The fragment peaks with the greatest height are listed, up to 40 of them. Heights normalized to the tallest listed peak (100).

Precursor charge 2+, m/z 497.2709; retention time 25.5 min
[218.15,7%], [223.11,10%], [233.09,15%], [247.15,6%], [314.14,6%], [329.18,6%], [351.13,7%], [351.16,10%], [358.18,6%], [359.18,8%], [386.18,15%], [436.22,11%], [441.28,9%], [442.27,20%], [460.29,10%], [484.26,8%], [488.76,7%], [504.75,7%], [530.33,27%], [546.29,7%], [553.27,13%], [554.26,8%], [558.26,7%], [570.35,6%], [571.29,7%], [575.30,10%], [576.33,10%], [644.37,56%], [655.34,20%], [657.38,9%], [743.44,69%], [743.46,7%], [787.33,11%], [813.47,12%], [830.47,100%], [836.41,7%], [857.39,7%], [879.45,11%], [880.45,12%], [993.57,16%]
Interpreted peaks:
223.11,a2
233.09,b2-H2O
441.28,y4-H2O
442.27,y4-NH3
488.76,parent-NH3 2+
530.33,y5
644.37,y6
743.44,y7
830.47,y8
Best candidate: YSVNAQAIK - 0.99
Elemental formula: C44H72N12O14
Calculated mass: 992.5291 Da
Mass error: -1.9 ppm
Intensity explained: 52%
Backbone bonds with an ion: 4 of 8
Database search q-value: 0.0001
Order taken from the database: A5-K9

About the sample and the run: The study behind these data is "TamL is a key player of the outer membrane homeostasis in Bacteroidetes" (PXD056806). Sample: Flavobacterium johnsoniae. Recorded for this sample: medium: CYE medium. Digestion was done with trypsin. The measurements were made on timsTOF Pro.